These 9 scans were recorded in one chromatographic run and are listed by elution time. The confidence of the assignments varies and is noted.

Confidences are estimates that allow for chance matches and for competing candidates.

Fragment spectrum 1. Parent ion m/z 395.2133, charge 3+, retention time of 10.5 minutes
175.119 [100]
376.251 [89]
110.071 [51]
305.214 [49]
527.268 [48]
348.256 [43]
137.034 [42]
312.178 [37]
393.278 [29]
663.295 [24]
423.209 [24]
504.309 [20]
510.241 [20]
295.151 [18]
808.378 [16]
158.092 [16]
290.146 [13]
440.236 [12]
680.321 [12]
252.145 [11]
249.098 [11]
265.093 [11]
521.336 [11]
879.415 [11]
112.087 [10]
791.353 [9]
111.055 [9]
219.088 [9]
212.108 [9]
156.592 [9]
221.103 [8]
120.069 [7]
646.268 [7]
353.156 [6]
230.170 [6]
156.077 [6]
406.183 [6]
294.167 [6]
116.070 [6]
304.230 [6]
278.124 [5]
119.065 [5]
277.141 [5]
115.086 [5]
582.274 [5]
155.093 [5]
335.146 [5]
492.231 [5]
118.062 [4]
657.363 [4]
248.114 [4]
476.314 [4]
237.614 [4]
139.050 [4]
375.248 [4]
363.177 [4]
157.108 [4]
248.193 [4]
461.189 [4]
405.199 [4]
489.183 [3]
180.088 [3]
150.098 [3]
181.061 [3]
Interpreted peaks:
175.12: y1 +R
312.18: y2 +H
156.59: y2++
440.24: y3 +Q
527.27: y4 +S
680.32: y5 +H(+15.99)
808.38: y6 +Q
376.25: b1 +(+304.21)-A
504.31: b2 +Q
657.36: b3 +H(+15.99)
157.11: y1-H2O
158.09: y1-NH3
294.17: y2-H2O
295.15: y2-NH3
423.21: y3-NH3
212.11: y3-NH3++
510.24: y4-NH3
663.30: y5-NH3
791.35: y6-NH3
348.26: a1
476.31: a2
335.15: internal-SQH-H2O
353.16: internal-SQH
110.07: H immonium
112.09: R-NH3 immonium
305.21: cleaved tag
What it could be:
1) (+304.21)-AQH(+15.99)SQHR	90%

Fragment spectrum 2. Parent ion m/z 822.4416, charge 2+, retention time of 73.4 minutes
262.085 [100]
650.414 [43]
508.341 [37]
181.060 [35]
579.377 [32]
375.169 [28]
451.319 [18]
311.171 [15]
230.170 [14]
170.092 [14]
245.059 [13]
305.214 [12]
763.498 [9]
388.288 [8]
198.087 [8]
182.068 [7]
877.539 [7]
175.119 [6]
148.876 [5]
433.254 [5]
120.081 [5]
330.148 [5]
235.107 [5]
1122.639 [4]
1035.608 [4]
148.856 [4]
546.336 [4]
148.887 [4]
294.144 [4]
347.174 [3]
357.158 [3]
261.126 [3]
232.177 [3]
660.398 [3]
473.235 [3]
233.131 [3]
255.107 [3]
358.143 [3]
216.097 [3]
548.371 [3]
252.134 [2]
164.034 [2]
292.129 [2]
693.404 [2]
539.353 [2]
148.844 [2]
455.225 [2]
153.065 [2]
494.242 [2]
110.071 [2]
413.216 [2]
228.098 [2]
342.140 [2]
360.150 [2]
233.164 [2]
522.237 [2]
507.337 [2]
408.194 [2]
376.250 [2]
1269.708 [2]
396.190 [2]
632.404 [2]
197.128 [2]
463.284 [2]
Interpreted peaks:
451.32: y1 +K(+304.21)
508.34: y2 +G
579.38: y3 +A
650.41: y4 +A
763.50: y5 +I
877.54: y6 +N
1035.61: y8 +GT
1122.64: y9 +S
1269.71: y10 +F
262.09: b2 +NM(+15.99)
375.17: b3 +L
522.24: b4 +F
632.40: y4-H2O
198.09: b2-CH4SO
245.06: b2-NH3
311.17: b3-CH4SO
357.16: b3-H2O
358.14: b3-NH3
347.17: a3
494.24: a4
216.10: internal-TN
233.13: internal-M(+15.99)L-CO
235.11: internal-FS
261.13: internal-M(+15.99)L
292.13: internal-FSG
360.15: internal-SGTN
408.19: internal-M(+15.99)LF
120.08: F immonium
305.21: cleaved tag
What it could be:
1) NM(+15.99)LFSGTNIAAGK(+304.21)	99%

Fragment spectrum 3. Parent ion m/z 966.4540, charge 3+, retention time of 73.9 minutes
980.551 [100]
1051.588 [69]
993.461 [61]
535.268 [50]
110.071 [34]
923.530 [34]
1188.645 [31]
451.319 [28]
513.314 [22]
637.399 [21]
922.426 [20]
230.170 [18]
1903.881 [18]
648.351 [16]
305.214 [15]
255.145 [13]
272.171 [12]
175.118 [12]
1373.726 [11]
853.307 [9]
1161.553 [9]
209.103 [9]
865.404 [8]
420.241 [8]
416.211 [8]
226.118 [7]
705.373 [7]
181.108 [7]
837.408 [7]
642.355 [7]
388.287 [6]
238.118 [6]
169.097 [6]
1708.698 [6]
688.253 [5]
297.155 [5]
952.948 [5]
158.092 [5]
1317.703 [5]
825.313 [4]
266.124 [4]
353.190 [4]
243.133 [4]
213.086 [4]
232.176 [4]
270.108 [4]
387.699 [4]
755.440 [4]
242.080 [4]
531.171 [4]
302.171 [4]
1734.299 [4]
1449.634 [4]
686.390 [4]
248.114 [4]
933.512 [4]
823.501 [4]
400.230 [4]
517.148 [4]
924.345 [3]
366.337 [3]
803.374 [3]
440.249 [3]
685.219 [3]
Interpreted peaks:
175.12: y1 +R
272.17: y2 +P
400.23: y3 +Q
513.31: y4 +L
642.36: y5 +E
755.44: y6 +L
923.53: y8 +PA
980.55: y9 +G
1051.59: y10 +A
1188.65: y11 +H
1373.73: y14 +GGA
420.24: b1 +(+304.21)-D
158.09: y1-NH3
255.15: y2-NH3
837.41: y17-H2O++
952.95: y19-H2O++
169.10: internal-AP
181.11: internal-AH-CO
209.10: internal-AH
226.12: internal-QP
243.13: internal-LE
266.12: internal-GAH
297.16: internal-GAPA
110.07: H immonium
305.21: cleaved tag
What it could be:
1) (+304.21)-DIGC(+57.02)GAPAC(+57.02)SAC(+57.02)GGAHAGPALELQPR	90%

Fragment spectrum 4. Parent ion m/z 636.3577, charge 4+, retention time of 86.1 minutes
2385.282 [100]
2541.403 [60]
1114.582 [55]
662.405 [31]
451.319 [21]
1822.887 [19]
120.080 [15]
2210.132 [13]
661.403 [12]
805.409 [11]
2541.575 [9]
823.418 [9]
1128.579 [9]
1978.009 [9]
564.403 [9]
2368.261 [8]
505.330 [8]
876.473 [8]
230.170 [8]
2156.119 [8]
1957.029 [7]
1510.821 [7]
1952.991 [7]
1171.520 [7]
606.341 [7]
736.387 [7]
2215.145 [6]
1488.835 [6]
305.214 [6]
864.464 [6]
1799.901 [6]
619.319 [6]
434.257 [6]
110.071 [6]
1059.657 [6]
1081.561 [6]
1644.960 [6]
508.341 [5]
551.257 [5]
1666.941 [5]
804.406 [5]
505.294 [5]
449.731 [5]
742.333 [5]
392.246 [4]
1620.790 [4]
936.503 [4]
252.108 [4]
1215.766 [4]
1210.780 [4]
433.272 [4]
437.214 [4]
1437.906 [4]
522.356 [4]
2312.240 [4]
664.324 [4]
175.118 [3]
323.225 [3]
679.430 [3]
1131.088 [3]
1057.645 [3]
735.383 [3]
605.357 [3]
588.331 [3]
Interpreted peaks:
451.32: y1 +K(+304.21)
564.40: y2 +L
679.43: y3 +D
1215.77: y8
1666.94: y12
433.27: b1 +(+304.21)-Q
605.36: b3 +AT
876.47: b6 +VGD
662.41: y3-NH3
588.33: b3-NH3
1620.79: b13-NH3
305.21: cleaved tag
What it could be:
1) (+304.21)-QATVGDVNTDRPGLLDLK(+304.21) with a sodium ion in place of a proton (+21.982 Da) (unlocalised)	40%
2) none of these	60%

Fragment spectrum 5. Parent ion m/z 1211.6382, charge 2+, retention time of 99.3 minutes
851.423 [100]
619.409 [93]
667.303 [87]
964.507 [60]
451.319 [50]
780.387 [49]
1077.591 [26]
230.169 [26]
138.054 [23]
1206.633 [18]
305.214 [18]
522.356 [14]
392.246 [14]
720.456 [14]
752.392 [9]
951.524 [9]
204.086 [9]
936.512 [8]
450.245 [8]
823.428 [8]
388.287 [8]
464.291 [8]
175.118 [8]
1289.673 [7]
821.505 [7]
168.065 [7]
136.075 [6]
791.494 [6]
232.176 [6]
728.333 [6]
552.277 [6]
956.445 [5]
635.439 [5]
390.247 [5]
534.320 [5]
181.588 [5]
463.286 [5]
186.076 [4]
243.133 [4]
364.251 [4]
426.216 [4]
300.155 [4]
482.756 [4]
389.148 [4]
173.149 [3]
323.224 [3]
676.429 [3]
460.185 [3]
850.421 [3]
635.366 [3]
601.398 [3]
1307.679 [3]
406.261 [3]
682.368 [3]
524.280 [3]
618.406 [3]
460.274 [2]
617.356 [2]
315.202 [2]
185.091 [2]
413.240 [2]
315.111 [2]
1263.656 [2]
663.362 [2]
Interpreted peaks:
451.32: y1 +K(+304.21)
522.36: y2 +A
619.41: y3 +P
720.46: y4 +T
791.49: y5 +A
951.52: y6 +C(+57.02)
392.25: b1 +(+304.21)-S
552.28: b2 +C(+57.02)
667.30: b3 +D
780.39: b4 +L
851.42: b5 +A
964.51: b6 +L
1077.59: b7 +L
1206.63: b8 +E
1307.68: b9 +T
601.40: y3-H2O
1289.67: b9-H2O
364.25: a1
524.28: a2
752.39: a4
823.43: a5
936.51: a6
243.13: internal-LE
300.16: internal-DLA
389.15: internal-C(+57.02)DL
413.24: internal-DLAL
460.19: internal-C(+57.02)DLA
136.08: Y immonium
305.21: cleaved tag
What it could be:
1) (+304.21)-SC(+57.02)DLALLETYC(+57.02)ATPAK(+304.21) as its M+1 isotope	99%

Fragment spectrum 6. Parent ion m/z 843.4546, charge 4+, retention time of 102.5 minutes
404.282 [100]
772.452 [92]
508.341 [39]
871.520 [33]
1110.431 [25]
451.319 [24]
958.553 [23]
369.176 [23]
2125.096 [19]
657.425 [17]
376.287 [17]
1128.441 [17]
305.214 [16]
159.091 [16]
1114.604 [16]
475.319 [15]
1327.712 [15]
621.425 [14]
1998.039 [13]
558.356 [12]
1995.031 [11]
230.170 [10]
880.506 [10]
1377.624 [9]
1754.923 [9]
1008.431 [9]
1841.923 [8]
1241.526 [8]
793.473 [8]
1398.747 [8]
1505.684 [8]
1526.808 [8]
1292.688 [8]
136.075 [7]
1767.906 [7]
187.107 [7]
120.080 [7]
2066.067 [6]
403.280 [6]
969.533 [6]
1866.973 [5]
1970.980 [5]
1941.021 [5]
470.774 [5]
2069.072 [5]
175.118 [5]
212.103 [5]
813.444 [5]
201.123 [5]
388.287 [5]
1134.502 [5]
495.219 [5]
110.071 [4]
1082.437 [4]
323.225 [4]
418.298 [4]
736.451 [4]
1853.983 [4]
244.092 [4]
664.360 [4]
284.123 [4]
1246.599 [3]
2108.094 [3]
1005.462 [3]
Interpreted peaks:
451.32: y1 +K(+304.21)
508.34: y2 +G
621.43: y3 +I
736.45: y4 +D
793.47: y5 +G
880.51: y6 +S
1754.92: y14
1853.98: y15 +V
1941.02: y16 +S
1998.04: y17 +G
2069.07: y18 +A
404.28: b1 +(+304.21)-V
558.36: b3 +PG
657.43: b4 +V
772.45: b5 +D
871.52: b6 +V
958.55: b7 +S
1767.91: b16
1866.97: b17 +V
1995.03: b18 +Q
2066.07: b19 +A
2108.09: y19-H2O
1114.60: b9-H2O
376.29: a1
187.11: internal-VS
201.12: internal-SL
369.18: internal-PGVD
305.21: cleaved tag
What it could be:
1) (+304.21)-VPGVDVSSSLGAGSVEVQAPSLQSGDIGK(+304.21) with a sodium ion in place of a proton (+21.982 Da); the site is not settled	90%

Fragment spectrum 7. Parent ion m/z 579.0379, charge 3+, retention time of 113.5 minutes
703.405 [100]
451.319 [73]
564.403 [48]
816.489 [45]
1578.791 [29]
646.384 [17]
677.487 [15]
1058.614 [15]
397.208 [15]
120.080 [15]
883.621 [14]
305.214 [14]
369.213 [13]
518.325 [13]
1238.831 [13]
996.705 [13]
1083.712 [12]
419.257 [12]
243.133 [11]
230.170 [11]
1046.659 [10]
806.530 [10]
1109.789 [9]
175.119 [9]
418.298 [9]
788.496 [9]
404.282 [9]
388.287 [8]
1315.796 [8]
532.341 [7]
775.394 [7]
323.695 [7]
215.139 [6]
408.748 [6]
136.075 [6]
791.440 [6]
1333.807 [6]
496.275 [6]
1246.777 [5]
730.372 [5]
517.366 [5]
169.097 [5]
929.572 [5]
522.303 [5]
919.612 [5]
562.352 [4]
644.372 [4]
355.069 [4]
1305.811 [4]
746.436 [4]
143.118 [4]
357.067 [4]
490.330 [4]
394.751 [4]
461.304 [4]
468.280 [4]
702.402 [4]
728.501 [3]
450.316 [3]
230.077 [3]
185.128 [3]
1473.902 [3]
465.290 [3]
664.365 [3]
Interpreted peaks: none
What it could be: unidentified

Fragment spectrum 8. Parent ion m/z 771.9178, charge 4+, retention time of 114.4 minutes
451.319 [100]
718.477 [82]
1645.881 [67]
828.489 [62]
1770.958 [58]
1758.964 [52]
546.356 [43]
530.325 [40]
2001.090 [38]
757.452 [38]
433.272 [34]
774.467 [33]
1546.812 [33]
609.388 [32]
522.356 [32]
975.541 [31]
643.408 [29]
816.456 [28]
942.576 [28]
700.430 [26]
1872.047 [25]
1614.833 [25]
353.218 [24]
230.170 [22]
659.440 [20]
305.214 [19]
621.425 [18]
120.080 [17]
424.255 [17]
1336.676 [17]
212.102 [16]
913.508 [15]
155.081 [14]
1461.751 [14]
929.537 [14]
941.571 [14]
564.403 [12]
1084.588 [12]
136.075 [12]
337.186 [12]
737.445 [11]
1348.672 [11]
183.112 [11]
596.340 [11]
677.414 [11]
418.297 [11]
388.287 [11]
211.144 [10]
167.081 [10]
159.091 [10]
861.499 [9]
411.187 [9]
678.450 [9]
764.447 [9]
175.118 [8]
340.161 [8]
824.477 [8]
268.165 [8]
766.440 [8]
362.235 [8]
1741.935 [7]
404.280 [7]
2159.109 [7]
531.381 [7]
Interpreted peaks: none
What it could be: no confident match

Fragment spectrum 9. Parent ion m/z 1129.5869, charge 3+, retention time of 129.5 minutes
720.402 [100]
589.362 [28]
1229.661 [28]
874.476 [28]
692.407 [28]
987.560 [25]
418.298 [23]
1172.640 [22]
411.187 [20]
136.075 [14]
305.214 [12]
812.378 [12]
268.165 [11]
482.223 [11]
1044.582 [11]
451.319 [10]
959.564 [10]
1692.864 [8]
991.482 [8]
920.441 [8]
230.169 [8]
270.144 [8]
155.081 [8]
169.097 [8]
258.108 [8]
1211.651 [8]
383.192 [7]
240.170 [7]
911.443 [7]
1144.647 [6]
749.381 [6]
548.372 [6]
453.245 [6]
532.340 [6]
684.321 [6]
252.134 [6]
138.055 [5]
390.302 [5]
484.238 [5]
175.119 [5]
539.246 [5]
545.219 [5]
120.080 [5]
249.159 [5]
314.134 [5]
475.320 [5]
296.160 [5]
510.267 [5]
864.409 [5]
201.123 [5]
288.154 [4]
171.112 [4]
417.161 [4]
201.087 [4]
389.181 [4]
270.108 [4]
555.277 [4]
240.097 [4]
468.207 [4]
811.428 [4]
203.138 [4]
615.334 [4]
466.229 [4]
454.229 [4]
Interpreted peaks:
203.14: y2 +AL
418.30: b1 +(+304.21)-L
475.32: b2 +G
532.34: b3 +G
589.36: b4 +G
720.40: b5 +M
874.48: b7 +PG
987.56: b8 +L
1044.58: b9 +G
1172.64: b10 +Q
1229.66: b11 +G
1211.65: b11-H2O
1692.86: b16-H2O
390.30: a1
692.41: a5
959.56: a8
1144.65: a10
155.08: internal-PG
169.10: internal-AP
171.11: internal-GL
201.09: internal-AE
201.12: internal-IS
240.10: internal-EQ-H2O
252.13: internal-GPP
258.11: internal-EQ
268.17: internal-PGL
270.14: internal-ISS-H2O
288.15: internal-ISS
296.16: internal-PPT
314.13: internal-PTD
383.19: internal-PAVD
411.19: internal-PPTD
417.16: internal-DTAE
453.25: internal-PGLGQ
482.22: internal-PPTDA
484.24: internal-PAVDT
510.27: internal-PGLGQG
555.28: internal-PAVDTA
136.08: Y immonium
305.21: cleaved tag
What it could be:
1) (+304.21)-LGGGMPGLGQGPPTDAPAVDTAEQVYISSLAL	90%

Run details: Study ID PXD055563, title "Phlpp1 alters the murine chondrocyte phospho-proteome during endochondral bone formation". The sample comes from Mus musculus. Conditions of this sample: material: chondrocytes; extract: total protein (unenriched); fraction: 04. Peptides were produced with trypsin as the protease. MS used: Orbitrap Fusion Lumos.